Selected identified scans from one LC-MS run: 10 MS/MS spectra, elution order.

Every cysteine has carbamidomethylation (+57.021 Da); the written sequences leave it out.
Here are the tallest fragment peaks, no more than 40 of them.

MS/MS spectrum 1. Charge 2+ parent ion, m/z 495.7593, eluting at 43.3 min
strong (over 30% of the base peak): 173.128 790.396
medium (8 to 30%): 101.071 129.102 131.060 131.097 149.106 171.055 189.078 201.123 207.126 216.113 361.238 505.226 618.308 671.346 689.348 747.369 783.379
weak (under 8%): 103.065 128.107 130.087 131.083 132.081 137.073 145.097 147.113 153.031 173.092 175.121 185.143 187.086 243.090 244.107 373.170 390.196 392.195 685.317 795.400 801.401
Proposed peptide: TVTAIDQDK - 99%
Fragment assignments: 147.113 y1; 390.196 y3; 505.226 y4; 618.308 y5; 689.348 y6; 790.396 y7; 201.123 b2; 129.102 y1-H2O; 130.087 y1-NH3; 373.170 y3-NH3; 173.128 a2; 145.097 int. TA-CO; 173.092 int. TA; 101.071 imm Q

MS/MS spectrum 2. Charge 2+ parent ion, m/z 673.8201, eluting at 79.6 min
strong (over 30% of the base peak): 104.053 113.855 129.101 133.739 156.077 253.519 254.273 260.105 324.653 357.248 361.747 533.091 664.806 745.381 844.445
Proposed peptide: MQQDVLQAEER - 90%
Fragment assignments: 745.381 y6; 844.445 y7; 260.105 b2; 664.806 precursor-H2O++; 104.053 imm M

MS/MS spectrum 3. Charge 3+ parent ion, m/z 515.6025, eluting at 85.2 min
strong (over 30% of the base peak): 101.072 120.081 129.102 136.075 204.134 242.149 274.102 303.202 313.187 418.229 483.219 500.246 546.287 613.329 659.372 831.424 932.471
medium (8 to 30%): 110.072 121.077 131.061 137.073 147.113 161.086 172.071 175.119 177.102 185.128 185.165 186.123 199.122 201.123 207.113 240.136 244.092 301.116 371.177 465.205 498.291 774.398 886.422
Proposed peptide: KAGENITGDLQDVGK - 99%
Fragment assignments: 147.113 y1; 204.134 y2; 303.202 y3; 418.229 y4; 546.287 y5; 659.372 y6; 774.398 y7; 831.424 y8; 932.471 y9; 500.246 b5; 613.329 b6; 886.422 b9; 129.102 y1-H2O; 186.123 y2-H2O; 240.136 b3-NH3; 120.081 b3-H2O++; 483.219 b5-NH3; 242.149 int. LQ; 244.092 int. EN; 274.102 int. TGD; 301.116 int. GEN; 101.072 imm Q

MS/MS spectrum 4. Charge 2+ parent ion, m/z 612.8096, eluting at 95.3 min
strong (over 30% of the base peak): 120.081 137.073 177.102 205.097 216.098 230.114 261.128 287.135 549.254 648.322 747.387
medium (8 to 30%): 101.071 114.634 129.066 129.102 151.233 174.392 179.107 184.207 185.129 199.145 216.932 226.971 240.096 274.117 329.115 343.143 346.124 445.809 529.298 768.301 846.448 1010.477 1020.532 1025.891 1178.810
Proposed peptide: GFSSVVVTEDGK - 90%
Fragment assignments: 549.254 y5; 648.322 y6; 747.387 y7; 846.448 y8; 1020.532 y10; 205.097 b2; 129.102 y1-H2O; 274.117 b3-H2O; 177.102 a2; 346.124 int. TED; 120.081 imm F

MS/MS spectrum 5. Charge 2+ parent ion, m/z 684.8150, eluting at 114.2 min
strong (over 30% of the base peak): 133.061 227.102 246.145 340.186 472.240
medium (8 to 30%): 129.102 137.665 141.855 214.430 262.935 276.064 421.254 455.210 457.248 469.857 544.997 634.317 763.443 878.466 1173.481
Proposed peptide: DCNTDTGAIFVR - 90%
Fragment assignments: 421.254 y3; 763.443 y7; 878.466 y8; 276.064 b2

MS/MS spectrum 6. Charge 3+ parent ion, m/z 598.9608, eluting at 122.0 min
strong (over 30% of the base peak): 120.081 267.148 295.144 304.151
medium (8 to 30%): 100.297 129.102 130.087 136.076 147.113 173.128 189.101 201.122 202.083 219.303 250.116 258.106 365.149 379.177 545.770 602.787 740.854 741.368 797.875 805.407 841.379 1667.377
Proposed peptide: LSNYLDFHGADSNTLK - 90%
Fragment assignments: 147.113 y1; 805.407 y8; 602.787 y11++; 740.854 y13++; 797.875 y14++; 841.379 y15++; 201.122 b2; 129.102 y1-H2O; 130.087 y1-NH3; 173.128 a2; 202.083 int. SN; 120.081 imm F; 136.076 imm Y

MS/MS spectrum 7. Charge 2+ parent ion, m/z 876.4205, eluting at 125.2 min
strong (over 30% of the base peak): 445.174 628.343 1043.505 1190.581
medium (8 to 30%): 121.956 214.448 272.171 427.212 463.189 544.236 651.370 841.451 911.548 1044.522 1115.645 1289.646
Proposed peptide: ESVM(+15.99)VFSDNVPGTTPR - 90%
Fragment assignments: 272.171 y2; 628.343 y6; 841.451 y8; 1043.505 y10; 1190.581 y11; 1289.646 y12; 463.189 b4; 445.174 b4-H2O; 544.236 b5-H2O

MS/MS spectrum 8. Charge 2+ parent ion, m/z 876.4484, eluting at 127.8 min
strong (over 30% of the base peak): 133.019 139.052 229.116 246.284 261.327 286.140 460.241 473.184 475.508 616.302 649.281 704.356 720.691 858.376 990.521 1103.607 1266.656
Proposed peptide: ADVEAYLASKPFPSEK - 90%
Fragment assignments: 460.241 y4; 704.356 y6; 990.521 y9; 1103.607 y10; 1266.656 y11; 286.140 b3; 649.281 b6; 229.116 int. VE

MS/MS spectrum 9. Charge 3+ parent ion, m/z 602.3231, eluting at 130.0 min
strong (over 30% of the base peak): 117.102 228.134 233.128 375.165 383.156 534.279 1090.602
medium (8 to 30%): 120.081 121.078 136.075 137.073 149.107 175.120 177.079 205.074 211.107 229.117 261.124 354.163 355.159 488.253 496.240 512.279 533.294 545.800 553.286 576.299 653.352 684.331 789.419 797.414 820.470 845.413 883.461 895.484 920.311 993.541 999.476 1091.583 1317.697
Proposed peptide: VQPYNLPPVLGDHEVK - 90%
Fragment assignments: 512.279 y4; 684.331 y6; 797.414 y7; 993.541 y9; 1090.602 y10; 545.800 y10++; 1317.697 y12; 789.419 y14++; 228.134 b2; 488.253 b4; 211.107 b2-NH3; 375.165 int. PYN; 136.075 imm Y

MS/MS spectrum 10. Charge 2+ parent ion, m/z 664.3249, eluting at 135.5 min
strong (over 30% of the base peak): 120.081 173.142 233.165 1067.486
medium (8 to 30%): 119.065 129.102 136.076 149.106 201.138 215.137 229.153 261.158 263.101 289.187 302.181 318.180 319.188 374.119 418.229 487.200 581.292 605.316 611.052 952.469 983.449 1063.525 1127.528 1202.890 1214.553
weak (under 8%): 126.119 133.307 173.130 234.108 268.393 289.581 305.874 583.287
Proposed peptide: LFDEELYEAAK - 99%
Fragment assignments: 289.187 y3; 418.229 y4; 581.292 y5; 952.469 y8; 1067.486 y9; 1214.553 y10; 261.158 b2; 129.102 y1-H2O; 233.165 a2; 263.101 int. FD; 374.119 int. DEE; 487.200 int. DEEL; 120.081 imm F; 136.076 imm Y

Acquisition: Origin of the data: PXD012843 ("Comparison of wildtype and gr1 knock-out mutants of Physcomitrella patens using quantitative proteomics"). Derived from Physcomitrium patens. Conditions of this sample: material: protonema; treatment: high light; time: 1 h; mixed genotypes: wild type background (plastid roGFP2 sensor line) and gr1 knockout. Proteolysis was carried out with trypsin. Peptides were fragmented with HCD and the spectra were recorded on Q Exactive.